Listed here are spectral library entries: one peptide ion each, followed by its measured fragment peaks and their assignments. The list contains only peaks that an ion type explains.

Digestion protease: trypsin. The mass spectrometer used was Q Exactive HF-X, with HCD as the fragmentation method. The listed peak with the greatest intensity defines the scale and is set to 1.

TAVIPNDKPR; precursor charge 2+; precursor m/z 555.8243
peak_mz: 145.099 | abundance: 0.12 | ann: a2
peak_mz: 173.094 | abundance: 0.38 | ann: b2
peak_mz: 175.121 | abundance: 0.17 | ann: y1
peak_mz: 272.164 | abundance: 0.66 | ann: b3
peak_mz: 357.253 | abundance: 0.04 | ann: a4
peak_mz: 363.703 | abundance: 0.31 | ann: y6^2+
peak_mz: 385.249 | abundance: 0.05 | ann: b4
peak_mz: 400.271 | abundance: 0.11 | ann: y3
peak_mz: 420.245 | abundance: 0.09 | ann: y7^2+
peak_mz: 469.780 | abundance: 0.03 | ann: y8^2+
peak_mz: 629.340 | abundance: 0.03 | ann: y5
peak_mz: 709.367 | abundance: 0.03 | ann: y6-17
peak_mz: 726.398 | abundance: 1.00 | ann: y6
peak_mz: 839.484 | abundance: 0.16 | ann: y7
peak_mz: 938.551 | abundance: 0.10 | ann: y8
Certainty: very high, 99%

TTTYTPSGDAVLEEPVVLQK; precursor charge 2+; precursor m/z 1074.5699
peak_mz: 101.073 | abundance: 0.31 | ann: imm Q
peak_mz: 129.104 | abundance: 0.77 | ann: y1-18
peak_mz: 136.078 | abundance: 0.11 | ann: imm Y
peak_mz: 147.114 | abundance: 0.13 | ann: y1
peak_mz: 173.058 | abundance: 0.12 | ann: internal GD
peak_mz: 185.094 | abundance: 0.19 | ann: b2-18
peak_mz: 203.105 | abundance: 0.10 | ann: b2
peak_mz: 237.126 | abundance: 0.12 | ann: internal TY-28
peak_mz: 257.163 | abundance: 0.12 | ann: y2-18
peak_mz: 258.147 | abundance: 0.13 | ann: y2-17
peak_mz: 265.121 | abundance: 0.26 | ann: internal TY
peak_mz: 275.174 | abundance: 0.17 | ann: y2
peak_mz: 286.143 | abundance: 0.51 | ann: b3-18
peak_mz: 304.155 | abundance: 0.14 | ann: b3
peak_mz: 348.160 | abundance: 0.30 | ann: internal TTY-18
peak_mz: 357.144 | abundance: 0.15 | ann: internal PSGD
peak_mz: 366.170 | abundance: 0.23 | ann: internal TTY
peak_mz: 388.260 | abundance: 0.36 | ann: y3
peak_mz: 428.182 | abundance: 0.12 | ann: internal PSGDA
peak_mz: 449.208 | abundance: 0.33 | ann: b4-18
peak_mz: 467.219 | abundance: 0.15 | ann: b4
peak_mz: 487.330 | abundance: 0.17 | ann: y4
peak_mz: 527.253 | abundance: 0.21 | ann: internal PSGDAV
peak_mz: 550.257 | abundance: 0.36 | ann: b5-18
peak_mz: 568.267 | abundance: 0.24 | ann: b5
peak_mz: 683.453 | abundance: 0.62 | ann: y6
peak_mz: 790.939 | abundance: 0.43 | ann: y15^2+
peak_mz: 791.443 | abundance: 0.45 | ann: y15^2+ isotope
peak_mz: 812.499 | abundance: 0.23 | ann: y7
peak_mz: 841.463 | abundance: 0.15 | ann: y16^2+
peak_mz: 841.965 | abundance: 0.17 | ann: y16^2+ isotope
peak_mz: 941.543 | abundance: 0.27 | ann: y8
peak_mz: 1054.627 | abundance: 0.46 | ann: y9
peak_mz: 1066.059 | abundance: 0.17 | ann: p-17^2+
peak_mz: 1066.551 | abundance: 0.26 | ann: p-17^2+ isotope
peak_mz: 1153.693 | abundance: 0.13 | ann: y10
peak_mz: 1224.731 | abundance: 0.14 | ann: y11
peak_mz: 1580.873 | abundance: 1.00 | ann: y15
peak_mz: 1681.922 | abundance: 0.11 | ann: y16
peak_mz: 1682.932 | abundance: 0.12 | ann: y16 isotope
Certainty: very high, 99%